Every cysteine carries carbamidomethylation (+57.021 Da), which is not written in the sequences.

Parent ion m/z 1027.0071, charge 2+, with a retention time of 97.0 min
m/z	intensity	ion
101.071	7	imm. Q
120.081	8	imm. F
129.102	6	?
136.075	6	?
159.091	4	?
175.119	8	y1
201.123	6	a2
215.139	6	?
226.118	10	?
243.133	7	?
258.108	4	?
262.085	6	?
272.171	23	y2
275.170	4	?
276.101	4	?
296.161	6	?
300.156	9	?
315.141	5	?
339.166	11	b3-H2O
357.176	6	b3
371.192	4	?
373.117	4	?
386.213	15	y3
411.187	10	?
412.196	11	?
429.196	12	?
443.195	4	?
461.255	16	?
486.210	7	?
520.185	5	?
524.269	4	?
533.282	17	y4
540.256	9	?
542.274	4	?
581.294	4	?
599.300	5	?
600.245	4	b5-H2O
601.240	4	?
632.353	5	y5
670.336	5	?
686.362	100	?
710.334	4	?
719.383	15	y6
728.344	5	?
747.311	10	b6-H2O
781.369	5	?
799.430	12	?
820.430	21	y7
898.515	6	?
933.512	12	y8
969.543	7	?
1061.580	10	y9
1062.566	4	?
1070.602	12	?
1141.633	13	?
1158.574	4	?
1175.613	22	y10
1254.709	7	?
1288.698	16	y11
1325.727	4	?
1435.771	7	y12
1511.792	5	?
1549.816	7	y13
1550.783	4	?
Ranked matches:
- EVQM[Oxidation]NFLNQLTSVFNPR	90%
PTMs: oxidation on M4
Calculated mass: 2052.0099 Da
Matched intensity: 38%
Bonds covered: 14 of 16
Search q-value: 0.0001
From protein: E3 ubiquitin-protein ligase UBR4 (UBR4, Q5T4S7)
Taxon: Homo sapiens

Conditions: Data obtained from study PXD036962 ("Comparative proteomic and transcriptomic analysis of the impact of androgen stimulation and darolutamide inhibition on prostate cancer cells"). The biological source of the sample is Homo sapiens. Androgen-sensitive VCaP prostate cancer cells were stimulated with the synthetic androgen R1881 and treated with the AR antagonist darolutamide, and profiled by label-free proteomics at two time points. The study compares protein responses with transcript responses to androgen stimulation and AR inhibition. Sample conditions: strain: VCaP; material: prostate cancer cell line. The protease here was trypsin. The instrument in this experiment was Q Exactive Plus; ions were fragmented by HCD.